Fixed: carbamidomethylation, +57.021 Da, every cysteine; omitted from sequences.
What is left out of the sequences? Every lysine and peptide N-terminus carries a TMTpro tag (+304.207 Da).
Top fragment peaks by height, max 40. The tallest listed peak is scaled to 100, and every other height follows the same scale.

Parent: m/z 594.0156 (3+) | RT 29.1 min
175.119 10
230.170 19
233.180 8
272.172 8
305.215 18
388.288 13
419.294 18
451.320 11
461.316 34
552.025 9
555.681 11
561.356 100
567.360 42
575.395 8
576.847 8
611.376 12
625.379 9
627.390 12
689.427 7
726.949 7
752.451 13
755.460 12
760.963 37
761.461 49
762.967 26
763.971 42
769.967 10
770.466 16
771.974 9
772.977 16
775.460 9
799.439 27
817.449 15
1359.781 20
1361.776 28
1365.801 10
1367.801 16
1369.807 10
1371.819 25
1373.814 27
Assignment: RPS[+79.9663]GDKK
Chance of being right: 99%
Mods: phosphorylation on S3
Formula: C56[13C]21H134N15[15N]6O23P
Monoisotopic mass: 1779.0226 Da
Bond coverage: 2 of 6
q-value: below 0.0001
Protein's organism: Homo sapiens
Assigned peaks:
175.119 10 none
230.170 19 none
233.180 8 none
272.172 8 none
305.215 18 cleaved tag
388.288 13 none
419.294 18 none
451.320 11 y1
461.316 34 b1
552.025 9 none
555.681 11 none
561.356 100 p-H3PO4+++
567.360 42 none
575.395 8 none
576.847 8 none
611.376 12 y6-H3PO4++
625.379 9 none
627.390 12 b3-H3PO4
689.427 7 none
726.949 7 none
752.451 13 none
755.460 12 none
760.963 37 none
761.461 49 none
762.967 26 none
763.971 42 none
769.967 10 none
770.466 16 none
771.974 9 none
772.977 16 none
775.460 9 none
799.439 27 b5-H3PO4
817.449 15 none
1359.781 20 none
1361.776 28 none
1365.801 10 none
1367.801 16 none
1369.807 10 none
1371.819 25 none
1373.814 27 none

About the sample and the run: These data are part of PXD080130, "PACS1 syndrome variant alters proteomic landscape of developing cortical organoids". In terms of species, the sample is from Homo sapiens. Experimental condition: material: cortical organoids. Protein cleavage by trypsin. MS/MS on Orbitrap Fusion Lumos, fragmentation by HCD.